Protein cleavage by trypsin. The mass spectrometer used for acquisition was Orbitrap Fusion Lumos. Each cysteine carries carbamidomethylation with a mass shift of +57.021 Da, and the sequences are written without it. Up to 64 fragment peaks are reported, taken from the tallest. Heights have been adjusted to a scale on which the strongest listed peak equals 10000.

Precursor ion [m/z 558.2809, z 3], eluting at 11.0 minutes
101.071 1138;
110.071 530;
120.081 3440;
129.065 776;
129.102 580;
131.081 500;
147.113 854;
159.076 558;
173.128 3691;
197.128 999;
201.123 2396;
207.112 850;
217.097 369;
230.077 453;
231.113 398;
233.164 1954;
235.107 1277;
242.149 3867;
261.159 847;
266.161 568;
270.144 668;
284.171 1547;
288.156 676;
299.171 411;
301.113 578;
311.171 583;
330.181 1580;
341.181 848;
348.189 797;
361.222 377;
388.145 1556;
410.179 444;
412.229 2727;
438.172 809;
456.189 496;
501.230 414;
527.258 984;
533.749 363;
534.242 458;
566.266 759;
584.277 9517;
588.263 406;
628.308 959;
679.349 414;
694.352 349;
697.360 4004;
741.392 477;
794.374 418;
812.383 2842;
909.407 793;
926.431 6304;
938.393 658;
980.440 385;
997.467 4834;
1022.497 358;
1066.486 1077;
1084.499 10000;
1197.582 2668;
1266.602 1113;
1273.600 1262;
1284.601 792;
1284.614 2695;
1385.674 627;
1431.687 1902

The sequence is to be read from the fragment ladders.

Precursor m/z 558.2809 at 3+ works out to 1671.821 Da neutral mass.

y series, read from the C-terminus, starting from water plus a proton (19.018):
y1 147.113: +128.095 = K
y2 284.171: +137.058 = H
y? 412.229: +128.058 = a mass that would fit Q, or A + G
y? 527.258: +115.029 = D
y? 584.277: +57.019 = G
y? 697.360: +113.083 = L/I
y? 812.383: +115.023 = D
y? 926.431: +114.048 = N
y? 997.467: +71.036 = A
y? 1084.499: +87.032 = S
y? 1197.582: +113.083 = L/I
y? 1284.614: +87.032 = S
y? 1431.687: +147.073 = F
What is left from the last y ion to MH+: 241.14 = a mass that would fit L/I + Q

Start at 1.007 (a proton) and follow the b series from the N-terminus:
b? 129.065: +128.058 = a mass that would fit Q, or A + G
b? 242.149: +113.084 = L/I

So far the sequence reads <128.058>LFSLSANDLGD<128.058>HK, with masses in place of the unread parts. Each L may be isoleucine.

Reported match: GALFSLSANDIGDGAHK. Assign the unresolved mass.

GA weighs 128.059, for the gap of 128.058.
GA weighs 128.059, for the gap of 128.058.
Calculated mass 1671.822 Da; observed 1671.821 Da.

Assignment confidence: 99%
What each peak is: 101.071: a2, 110.071: H immonium, 120.081: F immonium, 129.065: b2, 129.102: y1-H2O, 131.081: SA-CO internal, 147.113: y1, 159.076: SA internal, 173.128: SL-CO internal, 201.123: SL internal, 207.112: FS-CO internal, 217.097: FS-H2O internal, 230.077: ND internal, 233.164: LF-CO internal, 235.107: FS internal, 242.149: b3, 261.159: LF internal, 266.161: y2-H2O, 270.144: SLS-H2O internal, 284.171: y2, 288.156: SLS internal, 301.113: AND internal, 330.181: LFS-H2O internal, 348.189: LFS internal, 388.145: SAND internal, 412.229: y4, 527.258: y5, 533.749: y11-H2O++, 534.242: y11-NH3++, 566.266: y6-H2O, 584.277: y6, 679.349: y7-H2O, 697.360: y7, 794.374: y8-H2O, 812.383: y8, 909.407: y9-NH3, 926.431: y9, 980.440: y10-NH3, 997.467: y10, 1066.486: y11-H2O, 1084.499: y11, 1197.582: y12, 1266.602: y13-H2O, 1284.614: y13, 1431.687: y14